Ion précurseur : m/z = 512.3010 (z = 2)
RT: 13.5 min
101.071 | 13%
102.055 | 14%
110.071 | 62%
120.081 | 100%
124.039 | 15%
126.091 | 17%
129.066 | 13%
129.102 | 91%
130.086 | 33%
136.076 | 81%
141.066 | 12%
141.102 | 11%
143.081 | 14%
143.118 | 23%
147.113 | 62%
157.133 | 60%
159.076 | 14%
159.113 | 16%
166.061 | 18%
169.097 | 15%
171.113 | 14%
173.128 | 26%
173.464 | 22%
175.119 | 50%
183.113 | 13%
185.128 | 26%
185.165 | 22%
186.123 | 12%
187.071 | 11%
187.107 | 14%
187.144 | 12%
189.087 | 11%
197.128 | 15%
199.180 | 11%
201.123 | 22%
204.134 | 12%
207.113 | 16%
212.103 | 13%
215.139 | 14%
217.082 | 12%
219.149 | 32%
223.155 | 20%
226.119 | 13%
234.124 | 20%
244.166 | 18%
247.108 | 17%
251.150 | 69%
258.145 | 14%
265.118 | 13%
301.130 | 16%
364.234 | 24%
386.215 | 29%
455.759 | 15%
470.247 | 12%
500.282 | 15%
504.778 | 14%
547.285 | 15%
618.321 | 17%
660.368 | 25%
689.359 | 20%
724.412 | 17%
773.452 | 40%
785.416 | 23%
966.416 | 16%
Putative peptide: LHLLAGQSGK, 0.50; or IHLLAGQSGK, 0.50
Mass alone cannot separate the I and L versions.
Neutral mass: 1022.587 Da
Peak identities, taking the likeliest candidate:
immonium Q: 101.071
immonium H: 110.071
y1-H2O: 129.102
y1-NH3: 130.086
y1: 147.113
y2-H2O: 186.123
y2-NH3: 187.107
y2: 204.134
a2: 223.155
b2: 251.150
b3: 364.234
y9²⁺: 455.759
y6: 547.285
y7: 660.368
y8: 773.452

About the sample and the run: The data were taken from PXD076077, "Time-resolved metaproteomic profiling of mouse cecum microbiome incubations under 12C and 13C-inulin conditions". Proteolysis was carried out with trypsin. Run on Orbitrap Fusion, fragmented with HCD.